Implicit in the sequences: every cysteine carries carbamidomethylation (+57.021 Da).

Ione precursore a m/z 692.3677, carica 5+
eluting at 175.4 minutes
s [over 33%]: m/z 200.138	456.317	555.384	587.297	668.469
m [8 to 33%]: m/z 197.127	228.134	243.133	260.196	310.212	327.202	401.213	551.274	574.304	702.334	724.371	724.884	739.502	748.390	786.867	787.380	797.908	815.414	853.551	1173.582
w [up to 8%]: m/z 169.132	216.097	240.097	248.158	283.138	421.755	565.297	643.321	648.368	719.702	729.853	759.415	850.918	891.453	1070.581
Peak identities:
ion	m/z
internal VP-28	169.13
internal VP	197.13
a2	200.14
internal TN	216.10
b2	228.13
y2	260.20
internal IVP	310.21
b3	327.20
y4	456.32
b10^2+	551.27
y5	555.38
y6	668.47
y7	739.50
b22^3+	748.39
b15^2+	786.87
b16^2+	850.92
y8	853.55
Best hit: NIVHGINHTDIGADDKIISAASCTTNAIVPVLK
Reliability: 90%
Theoretical neutral mass: 3456.8035 Da; Precursor mass error: -0.4 ppm; Share of listed intensity explained: 55%; Cleavages seen: 12 of 32; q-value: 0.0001; Organism: Pseudomonas aeruginosa; Observed mass: 3456.802 Da

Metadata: The biological source of the sample is Pseudomonas aeruginosa PAO1. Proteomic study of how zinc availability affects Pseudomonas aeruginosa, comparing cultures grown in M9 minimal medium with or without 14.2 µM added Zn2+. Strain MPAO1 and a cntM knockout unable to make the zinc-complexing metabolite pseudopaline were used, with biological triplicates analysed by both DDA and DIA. The digestion used trypsin. Spectra from Q Exactive.